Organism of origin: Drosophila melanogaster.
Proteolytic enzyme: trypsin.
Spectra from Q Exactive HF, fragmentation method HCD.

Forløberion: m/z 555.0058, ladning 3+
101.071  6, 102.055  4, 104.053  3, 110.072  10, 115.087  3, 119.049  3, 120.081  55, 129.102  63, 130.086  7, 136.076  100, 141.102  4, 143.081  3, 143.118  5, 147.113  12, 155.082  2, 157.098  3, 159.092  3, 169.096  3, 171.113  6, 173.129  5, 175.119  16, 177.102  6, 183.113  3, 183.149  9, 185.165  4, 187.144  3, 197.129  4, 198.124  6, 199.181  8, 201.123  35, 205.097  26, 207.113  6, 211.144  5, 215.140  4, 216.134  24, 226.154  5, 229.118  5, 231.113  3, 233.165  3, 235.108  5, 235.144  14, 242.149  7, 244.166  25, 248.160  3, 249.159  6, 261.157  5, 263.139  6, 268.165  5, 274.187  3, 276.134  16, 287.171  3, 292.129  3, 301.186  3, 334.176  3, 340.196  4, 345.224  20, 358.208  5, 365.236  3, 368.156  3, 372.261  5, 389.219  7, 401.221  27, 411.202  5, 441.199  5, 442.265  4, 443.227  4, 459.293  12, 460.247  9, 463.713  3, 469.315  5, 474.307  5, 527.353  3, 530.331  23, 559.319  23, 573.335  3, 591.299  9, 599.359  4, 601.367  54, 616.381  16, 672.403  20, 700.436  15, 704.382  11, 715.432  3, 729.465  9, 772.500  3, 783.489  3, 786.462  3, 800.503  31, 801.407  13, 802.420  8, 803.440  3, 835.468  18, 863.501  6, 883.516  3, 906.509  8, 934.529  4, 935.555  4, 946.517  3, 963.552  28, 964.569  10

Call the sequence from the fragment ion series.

Taking the precursor at m/z 555.0058 with its charge of 3+, we get a neutral mass of 1661.996 Da.

y ladder, read from the C-terminal end, beginning with water plus a proton (19.018):
y1 147.113: +128.095 = K
y2 244.166: +97.053 = P
y3 372.261: +128.095 = K
y4 459.293: +87.032 = S
y5 530.331: +71.038 = A
y6 601.367: +71.036 = A
y7 700.436: +99.069 = V
y8 863.501: +163.065 = Y
y9 934.529: +71.028 = A
Mass difference, last y ion to MH+: 728.47 = an unassigned stretch

The b series goes from the N-terminus, and its starting value is a proton (1.007):
b? 469.315: +468.308 = an unassigned stretch
b? 616.381: +147.066 = F
b? 729.465: +113.084 = L/I
b? 800.503: +71.038 = A

The steps fix <gap 468.308>FLAYVAASKPK, where a mass stands for residues that they leave open. L = Leu or Ile.

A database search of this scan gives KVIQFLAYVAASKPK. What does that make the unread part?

Gap 468.308 -> KVIQ (468.306)
The whole peptide comes to 1661.987 Da, against 1661.996 measured.

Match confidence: very high
Assignments: y1 147.113 | y2 244.166 | y3 372.261 | y4 459.293 | y5 530.331 | y6 601.367 | y6++ 301.186 | y7 700.436 | y8 863.501 | y9 934.529 | b4 469.315 | b5 616.381 | b6 729.465 | b6++ 365.236 | b7 800.503 | y1-H2O 129.102 | y1-NH3 130.086 | y4-NH3 442.265 | b2-NH3 211.144 | b4-H2O++ 226.154 | b5-NH3 599.359 | internal AA-CO 115.087 | internal AA 143.081 | internal VA-CO 143.118 | internal VA 171.113 | internal SK-H2O 198.124 | internal AY-CO 207.113 | internal SK 216.134 | internal AY 235.108 | internal YV-CO 235.144 | internal IQ 242.149 | internal YV 263.139 | internal QF 276.134 | internal ASK 287.171 | internal AYV 334.176 | internal AASK 358.208 | internal IQF 389.219 | imm. Q 101.071 | imm. F 120.081 | imm. Y 136.076